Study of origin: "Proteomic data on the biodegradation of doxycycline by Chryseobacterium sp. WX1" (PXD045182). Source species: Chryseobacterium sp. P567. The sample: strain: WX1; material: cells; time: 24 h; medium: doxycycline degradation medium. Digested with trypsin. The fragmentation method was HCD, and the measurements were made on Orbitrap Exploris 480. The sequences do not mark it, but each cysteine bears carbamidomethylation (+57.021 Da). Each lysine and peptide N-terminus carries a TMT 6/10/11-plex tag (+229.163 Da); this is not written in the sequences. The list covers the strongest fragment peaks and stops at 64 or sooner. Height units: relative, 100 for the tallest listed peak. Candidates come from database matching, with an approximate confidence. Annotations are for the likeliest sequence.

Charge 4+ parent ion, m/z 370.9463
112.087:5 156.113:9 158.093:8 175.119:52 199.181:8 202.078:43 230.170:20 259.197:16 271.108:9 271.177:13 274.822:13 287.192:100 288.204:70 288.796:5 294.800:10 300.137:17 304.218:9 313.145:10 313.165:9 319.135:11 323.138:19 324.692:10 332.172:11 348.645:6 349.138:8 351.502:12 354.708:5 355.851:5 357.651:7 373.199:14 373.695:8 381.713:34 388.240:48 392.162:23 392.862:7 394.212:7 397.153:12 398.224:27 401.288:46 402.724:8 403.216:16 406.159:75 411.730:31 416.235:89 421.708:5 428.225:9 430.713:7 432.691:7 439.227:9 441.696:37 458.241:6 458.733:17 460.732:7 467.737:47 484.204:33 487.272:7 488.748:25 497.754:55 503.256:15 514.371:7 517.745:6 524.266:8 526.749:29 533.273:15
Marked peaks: -
Possible peptides: not identified
Measured neutral mass: 1479.756 Da